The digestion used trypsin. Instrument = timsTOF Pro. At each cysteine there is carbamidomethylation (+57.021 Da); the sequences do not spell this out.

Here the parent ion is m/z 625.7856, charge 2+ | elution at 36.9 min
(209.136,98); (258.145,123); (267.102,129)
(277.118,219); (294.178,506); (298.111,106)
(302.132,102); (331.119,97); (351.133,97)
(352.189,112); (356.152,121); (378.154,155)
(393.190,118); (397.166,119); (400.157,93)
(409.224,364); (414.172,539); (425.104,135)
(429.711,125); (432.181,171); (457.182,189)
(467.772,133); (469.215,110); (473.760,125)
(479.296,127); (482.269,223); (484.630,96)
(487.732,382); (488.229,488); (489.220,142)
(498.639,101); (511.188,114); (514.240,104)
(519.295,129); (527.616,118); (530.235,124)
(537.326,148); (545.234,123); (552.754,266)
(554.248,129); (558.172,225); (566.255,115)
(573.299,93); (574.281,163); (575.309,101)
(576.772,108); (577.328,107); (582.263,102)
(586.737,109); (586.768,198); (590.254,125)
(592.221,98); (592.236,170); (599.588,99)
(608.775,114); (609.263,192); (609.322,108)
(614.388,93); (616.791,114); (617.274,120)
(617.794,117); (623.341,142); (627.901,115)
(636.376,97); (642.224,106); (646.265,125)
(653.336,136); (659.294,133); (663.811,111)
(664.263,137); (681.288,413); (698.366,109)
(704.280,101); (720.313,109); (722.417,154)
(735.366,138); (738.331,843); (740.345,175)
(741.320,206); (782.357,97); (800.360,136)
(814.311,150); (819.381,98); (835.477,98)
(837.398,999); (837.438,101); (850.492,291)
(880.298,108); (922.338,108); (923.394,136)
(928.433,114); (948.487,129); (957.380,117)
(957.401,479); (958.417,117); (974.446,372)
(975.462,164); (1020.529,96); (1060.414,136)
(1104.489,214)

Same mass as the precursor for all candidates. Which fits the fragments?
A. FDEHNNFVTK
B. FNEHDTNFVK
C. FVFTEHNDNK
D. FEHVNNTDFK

FEHVNNTDFK (D). Matched b and y fragment ions: 1 for A, 1 for B, 1 for C and 8 for D.

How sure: confident, 99%
Peak identities: b2 = 277.118, y2 = 294.178, internal NTD = 331.119, b3 = 414.172, y8^2 = 487.732, b5-18 = 609.263, p-18^2 = 616.791, p-17^2 = 617.274, y6-18 = 720.313, y6 = 738.331, b6 = 741.320, y7-18 = 819.381, y7 = 837.398, b8 = 957.401, y8 = 974.446